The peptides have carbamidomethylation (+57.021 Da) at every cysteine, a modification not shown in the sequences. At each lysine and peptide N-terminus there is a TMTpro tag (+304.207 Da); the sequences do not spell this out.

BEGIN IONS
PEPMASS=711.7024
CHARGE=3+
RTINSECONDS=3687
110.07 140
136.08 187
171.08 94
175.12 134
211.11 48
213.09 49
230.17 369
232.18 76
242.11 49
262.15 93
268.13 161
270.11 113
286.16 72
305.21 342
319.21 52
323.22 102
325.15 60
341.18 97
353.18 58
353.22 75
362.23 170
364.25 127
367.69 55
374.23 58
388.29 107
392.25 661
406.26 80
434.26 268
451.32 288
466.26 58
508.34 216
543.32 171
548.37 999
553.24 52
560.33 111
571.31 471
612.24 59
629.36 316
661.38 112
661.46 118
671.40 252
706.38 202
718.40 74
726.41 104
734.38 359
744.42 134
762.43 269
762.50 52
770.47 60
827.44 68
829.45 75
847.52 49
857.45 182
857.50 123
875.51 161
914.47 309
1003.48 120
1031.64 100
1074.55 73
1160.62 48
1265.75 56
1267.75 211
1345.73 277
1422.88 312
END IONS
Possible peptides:
#1 EHYPN[+0.9840]GVCTVYGK [fairly confident]
PTMs: deamidation on N5
Formula: C83[13C]14H147N19[15N]4O28S
Theoretical neutral mass: 2132.0858 Da
Bond coverage: 8 of 12
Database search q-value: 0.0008
Source protein: F-actin-capping protein subunit alpha-2 (Capza2, P47754)
Protein positions: 134-146
Neutral mass: 2132.085 Da
Fragment assignments: y1 +K at 451.32, y2 +G at 508.34, y3 +Y at 671.40, y4 +V at 770.47, b1 +E at 434.26, b2 +H at 571.31, b2++ at 286.16, b3 +Y at 734.38, b3++ at 367.69, b6 +PN[+0.9840]G at 1003.48, a1 at 406.26, a2 at 543.32, a3 at 706.38, int PN[+0.9840]G at 270.11, immonium H at 110.07, immonium Y at 136.08, cleaved tag at 305.21

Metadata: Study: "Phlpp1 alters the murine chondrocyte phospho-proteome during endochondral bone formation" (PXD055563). The origin of the sample is Mus musculus. Sample details: material: chondrocytes; extract: total protein (unenriched); fraction: 11. Proteolytic enzyme: trypsin. Run on Orbitrap Fusion Lumos.